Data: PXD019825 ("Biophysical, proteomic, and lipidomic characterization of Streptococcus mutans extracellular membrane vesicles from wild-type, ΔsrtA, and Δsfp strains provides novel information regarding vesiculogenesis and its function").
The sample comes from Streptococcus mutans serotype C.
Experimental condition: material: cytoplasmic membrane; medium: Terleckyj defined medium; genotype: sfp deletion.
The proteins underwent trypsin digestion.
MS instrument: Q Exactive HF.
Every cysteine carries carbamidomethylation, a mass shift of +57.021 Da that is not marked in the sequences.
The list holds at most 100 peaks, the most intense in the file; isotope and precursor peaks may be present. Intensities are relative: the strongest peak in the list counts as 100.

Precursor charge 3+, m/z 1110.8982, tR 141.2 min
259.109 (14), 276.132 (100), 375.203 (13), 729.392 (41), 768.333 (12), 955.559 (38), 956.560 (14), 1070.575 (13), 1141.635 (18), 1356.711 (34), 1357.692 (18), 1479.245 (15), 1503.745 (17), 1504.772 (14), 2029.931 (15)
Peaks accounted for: y6 = 729.392, y8 +LL = 955.559, y9 +D = 1070.575, y10 +A = 1141.635, y12 +SQ = 1356.711, b2 +FQ = 276.132, b3 +V = 375.203, b2-NH3 = 259.109, y8 M+1 = 956.560
Matches:
- FQVTQTELLEICHDIFSQADLLANQQIR - very likely, 90%
Modified residues: only the fixed ones
Chemical formula: C146H232N40O47S
Precursor mass error: +0.4 ppm
Bond coverage: 7 of 27
Neutral mass: 3329.673 Da
Order not shown by the fragments: F1-Q2, T4-F16, S17-Q18, A23-R28